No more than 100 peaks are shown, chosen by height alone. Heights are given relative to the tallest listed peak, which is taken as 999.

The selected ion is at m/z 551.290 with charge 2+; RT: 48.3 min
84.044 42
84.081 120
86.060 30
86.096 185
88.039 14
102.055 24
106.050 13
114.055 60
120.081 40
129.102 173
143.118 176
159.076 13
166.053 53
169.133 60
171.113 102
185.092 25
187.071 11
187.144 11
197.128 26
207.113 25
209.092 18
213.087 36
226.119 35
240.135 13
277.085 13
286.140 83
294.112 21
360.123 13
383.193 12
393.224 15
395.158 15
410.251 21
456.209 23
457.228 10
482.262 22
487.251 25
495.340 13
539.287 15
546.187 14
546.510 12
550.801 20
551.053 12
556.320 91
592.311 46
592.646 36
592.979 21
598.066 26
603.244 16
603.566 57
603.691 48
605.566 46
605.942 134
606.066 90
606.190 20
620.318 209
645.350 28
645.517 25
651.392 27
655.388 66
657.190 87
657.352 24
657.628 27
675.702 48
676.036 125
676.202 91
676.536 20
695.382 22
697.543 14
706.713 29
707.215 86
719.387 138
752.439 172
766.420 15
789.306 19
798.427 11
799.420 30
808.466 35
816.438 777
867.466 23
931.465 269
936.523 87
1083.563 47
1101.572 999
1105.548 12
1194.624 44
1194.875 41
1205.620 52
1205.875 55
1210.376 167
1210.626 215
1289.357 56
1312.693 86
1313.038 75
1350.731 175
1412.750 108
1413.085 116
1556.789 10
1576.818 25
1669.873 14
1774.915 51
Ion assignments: 166.053 -> y1 +M[Oxidation], 294.112 -> y2 +Q, 620.318 -> y5 +GRI, 719.387 -> y6 +V, 816.438 -> y7 +P, 931.465 -> y8 +D, 171.113 -> b2 +GL, 286.140 -> b3 +D, 383.193 -> b4 +P, 482.262 -> b5 +V, 539.287 -> b6 +G, 695.382 -> b7 +R, 808.466 -> b8 +I, 936.523 -> b9 +Q, 102.055 -> y1-CH4SO, 277.085 -> y2-NH3, 556.320 -> y5-CH4SO, 655.388 -> y6-CH4SO, 752.439 -> y7-CH4SO, 799.420 -> y7-NH3, 867.466 -> y8-CH4SO, 457.228 -> y8-H2O²⁺, 143.118 -> a2, 1101.572 -> precursor, 410.251 -> internal PVGR, 651.392 -> internal PVGRIQ, 84.044 -> immonium Q-NH3, 86.096 -> immonium L/I, 88.039 -> immonium D
Proposed sequence: GLDPVGRIQM[Oxidation] (very strong, 99%)
Modifications: oxidation on M10 | Protein match: Guanine nucleotide-binding protein G(I)/G(S)/G(T) subunit beta-2 (GNB2, P62879) | Position in protein: 36-45

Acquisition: The analysed material came from Homo sapiens. Sample conditions: run type: fraction series; strain: SK-N-MC expressing HLA-A*02:01; material: cells; health: Ewing sarcoma; treatment: untreated; extract: HLA class I peptides (bb7.2 immunoprecipitation); fraction: 2. The peptides went into the measurement without being digested by a protease. The instrument in this experiment was Orbitrap Fusion.